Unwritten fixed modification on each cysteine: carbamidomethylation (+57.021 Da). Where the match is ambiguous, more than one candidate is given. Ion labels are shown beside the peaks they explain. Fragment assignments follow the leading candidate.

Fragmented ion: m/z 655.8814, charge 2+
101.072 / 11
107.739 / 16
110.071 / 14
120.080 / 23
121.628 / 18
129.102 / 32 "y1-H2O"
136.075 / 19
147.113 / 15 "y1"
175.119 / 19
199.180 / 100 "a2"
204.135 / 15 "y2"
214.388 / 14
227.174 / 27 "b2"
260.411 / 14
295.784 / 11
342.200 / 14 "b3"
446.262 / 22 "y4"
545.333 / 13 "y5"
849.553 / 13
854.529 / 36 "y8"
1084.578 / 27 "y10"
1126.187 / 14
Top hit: LIDDPVLVEIGK 99%
Modified residues: none | Monoisotopic mass: 1309.7493 Da | Matched intensity: 62% | Bond coverage: 7 of 11 | From protein: D-xylose reductase [NAD(P)H] (ASPBRDRAFT_174976, A0A1L9UR43)

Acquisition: The origin of the sample is Aspergillus brasiliensis CBS 101740. Shotgun proteomics compared Aspergillus brasiliensis conidia exposed to a high-fluence pulsed-light treatment (xenon lamp) with untreated conidia, to assess molecular alterations such as oxidative damage. Four biological replicates per condition, label-free. Experimental condition: strain: CBS 101740; material: conidia; treatment: pulsed light; dose: 1.24 J/cm2. Protease used: trypsin. MS instrument: Q Exactive HF.